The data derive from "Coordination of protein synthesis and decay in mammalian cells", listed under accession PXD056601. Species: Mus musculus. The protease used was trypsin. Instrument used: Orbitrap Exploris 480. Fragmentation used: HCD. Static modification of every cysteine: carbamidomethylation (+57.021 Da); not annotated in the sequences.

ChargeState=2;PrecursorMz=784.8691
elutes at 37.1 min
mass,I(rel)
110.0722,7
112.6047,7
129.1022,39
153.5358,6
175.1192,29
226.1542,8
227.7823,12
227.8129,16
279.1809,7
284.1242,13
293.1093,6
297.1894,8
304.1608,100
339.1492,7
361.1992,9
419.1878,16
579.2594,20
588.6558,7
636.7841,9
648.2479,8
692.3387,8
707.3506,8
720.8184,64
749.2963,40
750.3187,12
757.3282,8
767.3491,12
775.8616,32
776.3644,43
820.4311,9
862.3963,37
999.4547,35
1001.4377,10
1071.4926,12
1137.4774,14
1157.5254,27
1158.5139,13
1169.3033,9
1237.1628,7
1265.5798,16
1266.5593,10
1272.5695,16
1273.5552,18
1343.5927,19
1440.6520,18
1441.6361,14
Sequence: KPADSAHITNDDER
Match probability: 99%
Chemical formula: C63H101N21O26
Mass error: +0.6 ppm
Share of listed intensity explained: 70%
Cleavages seen: 11 of 13
Protein's organism: Mus musculus
Stretches of unproven order: S5-A6, N10-D11
Peak identities: 110.0722: immonium H, 175.1192: y1, 226.1542: b2, 279.1809: b3-18, 284.1242: int PAD, 297.1894: b3, 304.1608: y2, 419.1878: y3, 579.2594: y10^2+, 636.7841: y11^2+, 648.2479: y5, 707.3506: b7, 720.8184: y13^2+, 749.2963: y6, 775.8616: precursor-18^2+, 776.3644: precursor-17^2+, 820.4311: b8, 862.3963: y7, 999.4547: y8, 1157.5254: y10, 1265.5798: b12, 1272.5695: y11, 1343.5927: y12, 1440.6520: y13